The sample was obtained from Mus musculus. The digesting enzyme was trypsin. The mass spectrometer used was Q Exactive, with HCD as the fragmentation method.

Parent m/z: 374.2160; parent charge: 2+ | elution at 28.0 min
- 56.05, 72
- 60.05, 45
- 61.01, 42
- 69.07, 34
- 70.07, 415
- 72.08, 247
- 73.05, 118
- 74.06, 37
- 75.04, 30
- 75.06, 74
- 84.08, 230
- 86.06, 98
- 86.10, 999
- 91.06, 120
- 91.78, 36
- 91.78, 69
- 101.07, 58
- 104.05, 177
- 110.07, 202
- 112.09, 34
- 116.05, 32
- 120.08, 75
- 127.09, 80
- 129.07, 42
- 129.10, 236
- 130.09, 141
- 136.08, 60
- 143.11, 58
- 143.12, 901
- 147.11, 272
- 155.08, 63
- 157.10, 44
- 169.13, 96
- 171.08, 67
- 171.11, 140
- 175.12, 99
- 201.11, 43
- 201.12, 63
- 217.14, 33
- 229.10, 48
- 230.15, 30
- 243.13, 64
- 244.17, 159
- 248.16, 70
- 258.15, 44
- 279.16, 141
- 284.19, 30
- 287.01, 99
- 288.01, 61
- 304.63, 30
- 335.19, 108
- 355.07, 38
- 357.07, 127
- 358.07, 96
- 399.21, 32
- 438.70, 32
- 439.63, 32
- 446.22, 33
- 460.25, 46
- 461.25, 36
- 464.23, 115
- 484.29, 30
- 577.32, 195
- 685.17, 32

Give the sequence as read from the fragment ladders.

The precursor appears at m/z 374.2160 with charge 2+; its neutral mass is 746.417 Da.

y-ion series, C-terminus onward, starting at 19.018 (water plus a proton):
y1 147.11: +128.09 = K
y2 248.16: +101.05 = T
y3 335.19: +87.03 = S
y4 464.23: +129.04 = E
y5 577.32: +113.09 = L/I
Going from the last y ion to the whole peptide (MH+): 170.10 = a mass that would fit A + V, or G + L/I

The b series goes from the N-terminus, and its starting value is a proton (1.007):
b2 171.11: +170.10 = a mass that would fit A + V, or G + L/I
b3 284.19: +113.08 = L/I

So far the sequence reads [170.10]LESTK, with masses in place of the unread parts. L is written for L/I.

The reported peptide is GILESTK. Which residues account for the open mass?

GI weighs 170.106, for the gap of 170.10.
The whole peptide comes to 746.417 Da, against 746.417 measured.

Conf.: secure
Assignments: 86.10 imm(L/I) | 143.12 a_2 | 147.11 y_1 | 129.10 y_1-H2O | 84.08 imm(K-NH3) | 577.32 y_5 | 130.09 y_1-NH3 | 171.11 b_2 | 464.23 y_4 | 335.19 y_3 | 248.16 y_2 | 243.13 internal LE | 60.05 imm(S) | 74.06 imm(T) | 446.22 y_4-H2O | 284.19 b_3 | 230.15 y_2-H2O